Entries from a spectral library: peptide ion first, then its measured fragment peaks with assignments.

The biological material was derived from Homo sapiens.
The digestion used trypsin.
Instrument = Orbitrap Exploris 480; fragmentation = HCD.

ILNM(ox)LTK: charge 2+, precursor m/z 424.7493
120.081 = 14.1
129.102 = 29.0 = y1-H2O
130.086 = 18.7 = y1-NH3
131.480 = 4.3
136.076 = 17.3
143.118 = 4.8
147.113 = 21.0 = y1
155.070 = 27.3
158.093 = 5.8
159.091 = 6.0
166.048 = 5.0
172.576 = 5.2
175.118 = 25.2
183.114 = 5.6
197.129 = 5.6 = internal-LT-H2O
199.180 = 100.0 = a2
201.124 = 6.7
215.140 = 6.1 = internal-LT
227.175 = 19.7 = b2
228.135 = 9.6 = internal-LN
228.469 = 66.0
230.151 = 7.5 = y2-H2O
248.160 = 32.5 = y2
262.085 = 40.5 = internal-NM(ox)
311.171 = 13.8
361.244 = 30.1 = y3
375.168 = 34.7 = internal-LNM(ox)
444.279 = 10.6 = y4-CH4SO
476.218 = 10.8 = internal-NM(ox)LT
488.253 = 10.7 = b4
504.318 = 5.0
508.277 = 9.5 = y4
541.297 = 15.1
552.281 = 7.9
558.325 = 75.5 = y5-CH4SO
559.321 = 15.1
589.309 = 7.9
605.304 = 12.5
622.320 = 96.3 = y5
648.374 = 6.2
653.396 = 5.6
654.385 = 7.5
671.407 = 94.2 = y6-CH4SO
718.383 = 5.5 = y6-NH3
735.405 = 92.9 = y6
How sure: confident

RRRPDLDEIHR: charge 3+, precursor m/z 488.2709
129.102 = 48.0
143.118 = 10.8
156.078 = 6.0
157.108 = 6.6 = b2^2+
158.093 = 7.0 = y1-NH3
166.061 = 12.7
171.113 = 17.6
175.119 = 77.8 = y1
214.149 = 7.6
228.137 = 8.8
228.476 = 52.2
235.159 = 6.7 = b3^2+
251.151 = 6.9
253.095 = 7.9
274.189 = 6.6
292.197 = 5.9
320.189 = 9.4
332.687 = 19.8 = b5-NH3^2+
341.198 = 36.7 = b5^2+
393.868 = 6.0
394.870 = 6.8
399.201 = 9.6
400.983 = 18.9
402.247 = 7.3
418.993 = 23.8
441.696 = 9.7
446.741 = 8.5 = b7-NH3^2+
454.252 = 6.3
455.257 = 22.5 = b7^2+
462.583 = 6.4
468.260 = 13.2
468.593 = 21.1
469.252 = 5.6
471.260 = 5.7
474.264 = 32.2
476.770 = 5.8
476.921 = 9.2
482.267 = 8.5 = prec-H2O^3+
482.596 = 80.2 = prec-NH3^3+
492.267 = 19.6
503.293 = 11.4
504.295 = 14.3
511.259 = 6.0 = b8-NH3^2+
519.776 = 9.0 = b8^2+
554.305 = 19.3 = y4
560.803 = 17.1
568.301 = 6.8
576.315 = 7.3 = b9^2+
609.810 = 6.1
618.314 = 13.5
631.350 = 5.6
632.340 = 5.6
633.338 = 10.3
636.334 = 8.0 = b10-NH3^2+
645.346 = 14.1 = y10-NH3^2+
669.336 = 6.6 = y5
707.359 = 6.9
747.384 = 6.3
782.418 = 26.1 = y6
803.409 = 9.5
804.409 = 32.8
844.404 = 11.9
860.423 = 17.4
861.425 = 100.0
How sure: confident

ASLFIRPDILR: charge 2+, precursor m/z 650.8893
120.081 = 100.0 = imm. F
129.103 = 42.4
130.066 = 7.2
130.086 = 15.4
131.082 = 5.2 = a2
136.076 = 30.6
141.102 = 5.3
143.118 = 4.7
147.113 = 23.0
157.134 = 4.5
158.093 = 6.2 = y1-NH3
159.077 = 7.2 = b2
159.092 = 18.2
162.093 = 8.4
165.103 = 5.8
166.062 = 7.2
167.082 = 4.6
173.129 = 10.2
175.119 = 37.0 = y1
193.098 = 5.4
200.141 = 4.7
201.124 = 7.4
207.113 = 19.8
212.103 = 7.5
226.119 = 4.7
228.470 = 18.5
233.165 = 6.2
234.145 = 16.3
235.109 = 7.4
237.135 = 16.9
251.151 = 4.7
254.150 = 10.6 = b3-H2O
269.125 = 5.1
276.134 = 4.9
318.111 = 9.9
350.219 = 7.0
359.030 = 9.4
398.168 = 8.5
401.287 = 22.3 = y3
479.262 = 5.6
584.244 = 6.3
613.370 = 11.6 = y5
641.884 = 6.1 = prec-H2O^2+
642.384 = 6.6 = prec-NH3^2+
688.405 = 5.4 = b6
689.364 = 5.6
697.331 = 6.7
752.449 = 6.3 = y6-NH3
760.385 = 5.8
774.461 = 5.5
784.359 = 8.5
837.441 = 4.7
858.456 = 4.9
861.490 = 4.9
865.532 = 10.7 = y7-NH3
873.462 = 4.8
900.494 = 29.5 = b8
948.535 = 12.2
1012.599 = 10.4 = y8-NH3
1013.587 = 11.8 = b9
1019.577 = 14.2
1055.487 = 4.5
1126.681 = 8.5 = b10
1132.657 = 4.8
How sure: confident